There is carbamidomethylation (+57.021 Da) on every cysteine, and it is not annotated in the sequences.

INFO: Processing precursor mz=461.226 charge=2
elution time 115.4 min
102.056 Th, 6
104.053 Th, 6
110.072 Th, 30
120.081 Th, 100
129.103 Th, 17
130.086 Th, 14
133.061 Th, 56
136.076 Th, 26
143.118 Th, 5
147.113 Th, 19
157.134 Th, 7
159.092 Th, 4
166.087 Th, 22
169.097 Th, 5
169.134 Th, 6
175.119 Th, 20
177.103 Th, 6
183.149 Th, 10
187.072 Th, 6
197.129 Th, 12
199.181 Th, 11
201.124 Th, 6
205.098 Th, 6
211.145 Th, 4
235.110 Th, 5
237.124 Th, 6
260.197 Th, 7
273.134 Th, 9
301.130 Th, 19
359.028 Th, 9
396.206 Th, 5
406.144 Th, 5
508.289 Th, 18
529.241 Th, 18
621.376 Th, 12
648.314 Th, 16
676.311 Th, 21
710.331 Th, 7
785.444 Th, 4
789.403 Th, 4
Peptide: HYLDFIN
Chance of being right: 90%
Precursor neutral mass: 920.437 Da | Residues the ladder does not order: H1-Y2, L3-D4
Marked peaks: imm(H) at 110.072, imm(F) at 120.081, y1 at 133.061, imm(Y) at 136.076, a2 at 273.134, b2 at 301.130, b3-H2O at 396.206, b4 at 529.241, a5 at 648.314, b5 at 676.311

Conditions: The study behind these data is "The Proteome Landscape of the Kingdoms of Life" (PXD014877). Recorded for this sample: organism: Gallus gallus; fraction: high-pH fraction 7. The peptides result from digestion with trypsin. Mass spectrometer: Q Exactive. Fragmentation method: HCD.